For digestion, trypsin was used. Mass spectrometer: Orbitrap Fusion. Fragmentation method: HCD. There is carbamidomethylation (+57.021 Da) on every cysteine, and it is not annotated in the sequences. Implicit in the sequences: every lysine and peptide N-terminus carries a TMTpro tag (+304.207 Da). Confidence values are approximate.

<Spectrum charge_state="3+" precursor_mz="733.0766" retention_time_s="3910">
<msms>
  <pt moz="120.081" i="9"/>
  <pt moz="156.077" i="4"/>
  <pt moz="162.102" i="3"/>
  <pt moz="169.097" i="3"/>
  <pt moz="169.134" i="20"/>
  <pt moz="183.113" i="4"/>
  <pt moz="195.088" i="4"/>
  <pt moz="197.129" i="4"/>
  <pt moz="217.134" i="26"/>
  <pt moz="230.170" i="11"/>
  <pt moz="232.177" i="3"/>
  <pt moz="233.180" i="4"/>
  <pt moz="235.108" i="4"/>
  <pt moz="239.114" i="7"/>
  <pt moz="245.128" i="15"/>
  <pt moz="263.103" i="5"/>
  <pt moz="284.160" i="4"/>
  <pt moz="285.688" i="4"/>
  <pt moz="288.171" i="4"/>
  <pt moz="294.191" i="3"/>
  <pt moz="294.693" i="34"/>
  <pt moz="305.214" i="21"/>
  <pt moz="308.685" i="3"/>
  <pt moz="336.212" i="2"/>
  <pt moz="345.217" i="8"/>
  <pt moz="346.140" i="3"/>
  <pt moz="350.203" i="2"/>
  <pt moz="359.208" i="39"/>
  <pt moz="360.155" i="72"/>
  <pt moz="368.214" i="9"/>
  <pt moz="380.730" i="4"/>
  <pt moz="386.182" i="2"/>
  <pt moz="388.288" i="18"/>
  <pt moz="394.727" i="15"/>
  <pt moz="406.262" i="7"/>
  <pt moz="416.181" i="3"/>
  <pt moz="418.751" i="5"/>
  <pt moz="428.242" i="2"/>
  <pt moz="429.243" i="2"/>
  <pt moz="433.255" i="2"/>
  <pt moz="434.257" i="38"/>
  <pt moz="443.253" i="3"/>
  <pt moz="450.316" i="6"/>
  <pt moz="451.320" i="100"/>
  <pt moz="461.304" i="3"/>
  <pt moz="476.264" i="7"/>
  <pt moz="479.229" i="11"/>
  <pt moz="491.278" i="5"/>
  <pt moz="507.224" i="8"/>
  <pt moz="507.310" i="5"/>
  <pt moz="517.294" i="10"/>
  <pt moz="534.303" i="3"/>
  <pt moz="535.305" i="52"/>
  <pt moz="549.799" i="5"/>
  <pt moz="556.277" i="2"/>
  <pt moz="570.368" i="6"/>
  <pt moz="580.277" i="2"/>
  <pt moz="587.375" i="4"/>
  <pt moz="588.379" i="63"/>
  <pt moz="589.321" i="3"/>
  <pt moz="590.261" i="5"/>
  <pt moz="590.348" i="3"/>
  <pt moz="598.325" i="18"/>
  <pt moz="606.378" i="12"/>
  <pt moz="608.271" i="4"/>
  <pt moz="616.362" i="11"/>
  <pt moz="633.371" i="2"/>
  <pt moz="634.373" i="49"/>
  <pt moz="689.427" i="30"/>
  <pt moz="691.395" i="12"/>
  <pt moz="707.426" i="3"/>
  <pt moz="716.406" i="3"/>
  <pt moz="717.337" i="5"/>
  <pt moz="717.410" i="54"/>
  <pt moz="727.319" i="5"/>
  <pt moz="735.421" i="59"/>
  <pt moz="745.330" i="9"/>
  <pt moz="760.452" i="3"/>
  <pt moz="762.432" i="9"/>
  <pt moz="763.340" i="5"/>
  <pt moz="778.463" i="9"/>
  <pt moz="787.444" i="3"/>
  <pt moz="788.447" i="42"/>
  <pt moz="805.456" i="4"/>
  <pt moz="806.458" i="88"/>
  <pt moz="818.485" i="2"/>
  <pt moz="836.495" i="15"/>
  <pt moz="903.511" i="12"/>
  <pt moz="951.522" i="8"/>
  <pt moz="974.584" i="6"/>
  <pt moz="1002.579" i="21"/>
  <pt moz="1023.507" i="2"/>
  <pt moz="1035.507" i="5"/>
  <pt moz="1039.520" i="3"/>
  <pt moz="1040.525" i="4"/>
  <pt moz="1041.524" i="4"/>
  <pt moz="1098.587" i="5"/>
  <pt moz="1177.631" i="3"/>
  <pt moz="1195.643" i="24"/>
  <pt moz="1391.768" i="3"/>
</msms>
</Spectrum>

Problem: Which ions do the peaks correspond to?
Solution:
ion	m/z
y1	451.32
y2	588.38
y2++	294.69
y3	689.43
y3++	345.22
y4	836.50
y4++	418.75
y5	951.52
y5++	476.26
y6	1098.59
y6++	549.80
y7	1195.64
y7++	598.33
y9	1391.77
b1	434.26
b2	535.31
b3	634.37
b4	735.42
b5	806.46
b6	903.51
b7	1002.58
y2-H2O	570.37
y3-H2O++	336.21
y4-H2O	818.49
y7-H2O	1177.63
y7-H2O++	589.32
b2-H2O	517.29
b3-H2O	616.36
b4-H2O	717.41
b5-H2O	788.45
a1	406.26
a2	507.31
a3	606.38
a4	707.43
a5	778.46
a7	974.58
internal-AP	169.10
internal-PV-CO	169.13
internal-PV	197.13
internal-PF-CO	217.13
internal-FD-CO	235.11
internal-TH	239.11
internal-PF	245.13
internal-FD	263.10
internal-PFD	360.16
internal-FTH	386.18
internal-PFDF	507.22
internal-PVPFD	556.28
internal-PFDFT	608.27
internal-PFDFTH	745.33
Imm-F	120.08
tag ion	305.21

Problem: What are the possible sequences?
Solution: ETVTAPVPFDFTHK, 99%

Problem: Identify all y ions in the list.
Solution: y1, y2, y3, y4, y5, y6, y7 and y9.

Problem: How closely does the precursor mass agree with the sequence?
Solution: Using the theoretical m/z of 733.0765, one obtains an error of +0.2 ppm.

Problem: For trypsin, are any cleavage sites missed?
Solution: Missed cleavages: none.

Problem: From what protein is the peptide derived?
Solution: Elongation factor G, mitochondrial (Gfm1, Q07803), residues 527 to 540.